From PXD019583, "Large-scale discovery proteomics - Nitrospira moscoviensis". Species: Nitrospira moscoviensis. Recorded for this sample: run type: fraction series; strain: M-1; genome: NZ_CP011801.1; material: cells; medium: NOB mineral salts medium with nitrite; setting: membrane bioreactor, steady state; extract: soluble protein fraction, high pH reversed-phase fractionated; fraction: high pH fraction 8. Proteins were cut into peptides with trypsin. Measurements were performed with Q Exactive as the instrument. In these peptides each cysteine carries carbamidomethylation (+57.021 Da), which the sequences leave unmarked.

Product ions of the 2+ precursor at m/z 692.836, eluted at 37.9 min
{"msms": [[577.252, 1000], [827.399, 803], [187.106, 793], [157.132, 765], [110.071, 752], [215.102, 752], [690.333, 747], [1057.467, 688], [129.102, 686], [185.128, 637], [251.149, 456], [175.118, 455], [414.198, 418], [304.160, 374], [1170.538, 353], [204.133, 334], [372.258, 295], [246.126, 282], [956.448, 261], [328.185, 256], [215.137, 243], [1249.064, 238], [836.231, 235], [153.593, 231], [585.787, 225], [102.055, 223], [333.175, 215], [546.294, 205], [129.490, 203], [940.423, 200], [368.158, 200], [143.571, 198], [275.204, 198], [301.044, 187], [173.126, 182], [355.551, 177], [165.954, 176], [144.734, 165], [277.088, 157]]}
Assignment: DVITEHIGSEER (almost certain, 99%)
Mods: none | Formula: C57H93N17O23 | Theoretical neutral mass: 1383.6630 Da | Share of listed intensity explained: 56% | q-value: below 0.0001 | Protein: Uncharacterized protein (NITMOv2_3826, A0A0K2GGX9) | Taxon: Nitrospira moscoviensis | Observed mass: 1383.657 Da | Order not shown by the fragments: D1-V2, G8-E10
Explained peaks: imm. E = 102.06; imm. H = 110.07; y1 = 175.12; a2 = 187.11; b2 = 215.10; int(IT) = 215.14; int(HI) = 251.15; y2 = 304.16; b3 = 328.19; y7++ = 414.20; y5 = 577.25; y10++ = 585.79; y6 = 690.33; y7 = 827.40; y8 = 956.45; y9 = 1057.47